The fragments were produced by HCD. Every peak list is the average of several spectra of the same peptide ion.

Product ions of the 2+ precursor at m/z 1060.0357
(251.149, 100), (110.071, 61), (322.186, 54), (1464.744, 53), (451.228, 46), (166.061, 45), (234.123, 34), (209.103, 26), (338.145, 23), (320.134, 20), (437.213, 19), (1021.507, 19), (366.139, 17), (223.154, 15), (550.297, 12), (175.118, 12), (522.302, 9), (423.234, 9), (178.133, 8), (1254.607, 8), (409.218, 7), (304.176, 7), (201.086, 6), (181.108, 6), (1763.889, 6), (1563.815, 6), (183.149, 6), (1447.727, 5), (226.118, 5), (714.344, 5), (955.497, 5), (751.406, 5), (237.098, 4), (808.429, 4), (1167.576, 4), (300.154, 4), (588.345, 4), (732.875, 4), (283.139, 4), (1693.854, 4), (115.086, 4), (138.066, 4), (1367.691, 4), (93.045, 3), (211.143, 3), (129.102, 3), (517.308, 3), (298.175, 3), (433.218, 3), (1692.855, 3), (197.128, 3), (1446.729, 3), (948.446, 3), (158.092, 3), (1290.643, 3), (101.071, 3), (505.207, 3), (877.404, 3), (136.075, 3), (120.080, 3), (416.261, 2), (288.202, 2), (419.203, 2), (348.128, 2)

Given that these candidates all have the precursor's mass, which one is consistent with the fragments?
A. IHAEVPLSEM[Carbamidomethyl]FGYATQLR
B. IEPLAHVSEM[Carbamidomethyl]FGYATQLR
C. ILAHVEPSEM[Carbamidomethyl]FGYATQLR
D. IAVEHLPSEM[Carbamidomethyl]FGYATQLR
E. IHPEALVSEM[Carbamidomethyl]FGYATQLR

Option: A; peptide: IHAEVPLSEM[Carbamidomethyl]FGYATQLR. b and y ions matched: 12 for A, 8 for B, 8 for C, 9 for D and 9 for E.

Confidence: secure, 98%
Assigned peaks: 101.071 immonium Q, 110.071 immonium H, 120.080 immonium F, 136.075 immonium Y, 158.092 y1-NH3, 175.118 y1, 181.108 internal HA-CO, 183.149 internal PL-CO, 197.128 internal VP, 201.086 internal AE, 209.103 internal HA, 211.143 internal PL, 223.154 a2, 251.149 b2, 288.202 y2, 298.175 internal PLS, 300.154 internal AEV, 304.176 b3-H2O, 320.134 internal HAE-H2O, 322.186 b3, 338.145 internal HAE, 416.261 y3, 423.234 a4, 433.218 b4-H2O, 437.213 internal HAEV, 451.228 b4, 517.308 y4, 522.302 a5, 550.297 b5, 588.345 y5, 751.406 y6, 808.429 y7, 955.497 y8